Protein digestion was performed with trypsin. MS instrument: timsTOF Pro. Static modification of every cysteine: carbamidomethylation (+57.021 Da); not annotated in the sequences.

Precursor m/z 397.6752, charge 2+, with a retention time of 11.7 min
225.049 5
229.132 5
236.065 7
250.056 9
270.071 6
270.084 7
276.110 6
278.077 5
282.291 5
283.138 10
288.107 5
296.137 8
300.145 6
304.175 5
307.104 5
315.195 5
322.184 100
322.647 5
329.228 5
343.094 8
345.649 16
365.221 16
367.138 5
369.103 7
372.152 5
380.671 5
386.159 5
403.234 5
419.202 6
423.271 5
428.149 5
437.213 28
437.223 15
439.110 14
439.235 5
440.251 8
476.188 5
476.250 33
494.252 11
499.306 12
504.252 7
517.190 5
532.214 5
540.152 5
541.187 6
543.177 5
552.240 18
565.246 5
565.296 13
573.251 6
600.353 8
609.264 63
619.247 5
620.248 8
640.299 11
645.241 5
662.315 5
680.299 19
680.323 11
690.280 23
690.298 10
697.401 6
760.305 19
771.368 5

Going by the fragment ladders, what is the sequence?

The precursor ion at m/z 397.6752 carries charge 2+, so its neutral mass is 793.336 Da.

Beginning at water plus a proton (19.018), read the y ions from the C-terminus:
y2 322.184: +303.166 = possibly F + R (order not shown)
y3 437.213: +115.029 = D
y4 552.240: +115.027 = D
y5 609.264: +57.024 = G
y6 680.299: +71.035 = A
From the last y ion to the whole peptide (MH+): 114.04 = N

Reading, N- to C-terminus: NAGDD[gap 303.166] (unresolved stretches are given as masses).

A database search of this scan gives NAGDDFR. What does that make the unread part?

- FR: calculated 303.170, observed 303.166
Its calculated mass is 793.335 Da, and the precursor gives 793.336.

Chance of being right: 0.99
Fragment annotation: y2-18 304.175; y2 322.184; y3-18 419.202; y3 437.213; y4 552.240; y5 609.264; y6 680.299